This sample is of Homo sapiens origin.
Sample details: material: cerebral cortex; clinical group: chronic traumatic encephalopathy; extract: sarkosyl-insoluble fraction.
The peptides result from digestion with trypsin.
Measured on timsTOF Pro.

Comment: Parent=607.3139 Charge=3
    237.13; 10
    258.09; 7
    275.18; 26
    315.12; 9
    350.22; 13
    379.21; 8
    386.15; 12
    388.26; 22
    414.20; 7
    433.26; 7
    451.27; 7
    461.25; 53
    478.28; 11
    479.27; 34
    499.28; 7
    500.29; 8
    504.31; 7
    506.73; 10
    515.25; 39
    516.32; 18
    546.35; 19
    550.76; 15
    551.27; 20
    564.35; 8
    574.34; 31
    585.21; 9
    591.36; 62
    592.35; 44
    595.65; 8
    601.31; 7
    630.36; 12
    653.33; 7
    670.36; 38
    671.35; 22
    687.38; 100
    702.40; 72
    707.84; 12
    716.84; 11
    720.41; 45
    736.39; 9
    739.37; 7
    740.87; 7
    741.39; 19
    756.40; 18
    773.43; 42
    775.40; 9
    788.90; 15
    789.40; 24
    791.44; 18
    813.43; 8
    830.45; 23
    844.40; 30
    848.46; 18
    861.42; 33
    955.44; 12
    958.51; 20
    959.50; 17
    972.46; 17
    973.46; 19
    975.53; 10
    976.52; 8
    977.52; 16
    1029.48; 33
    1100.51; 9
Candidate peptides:
* EIVHIQAGQ[-17.0265]C[+71.0371]GNQIGAK (prob. 0.40)
* EIVHLQAGQ[-17.0265]C[+71.0371]GNQIGAK (prob. 0.40)
* EIVHIQAGQC[+71.0371]GN[-17.0265]QIGAK (prob. 0.10)
Measured neutral mass: 1818.920 Da
Fragment ions, taking the likeliest candidate: 237.13 internal VH, 275.18 y3, 379.21 internal HIQ, 388.26 y4, 451.27 a4, 461.25 b4-H2O, 478.28 internal VHIQ, 479.27 b4, 499.28 y5-NH3, 506.73 y10-NH3 2+, 515.25 y10 2+, 516.32 y5, 550.76 y11 2+, 564.35 a5, 574.34 b5-H2O, 592.35 b5, 601.31 precursor-H2O 3+, 630.36 y6, 670.36 y7-NH3, 687.38 y7, 702.40 b6-H2O, 707.84 b13-H2O 2+, 716.84 b13 2+, 720.41 b6, 773.43 b7-H2O, 789.40 y15 2+, 791.44 b7, 830.45 b8-H2O, 844.40 y8-NH3, 848.46 b8, 861.42 y8, 955.44 y9-NH3, 959.50 b9, 972.46 y9, 973.46 y9 isotope, 1029.48 y10, 1100.51 y11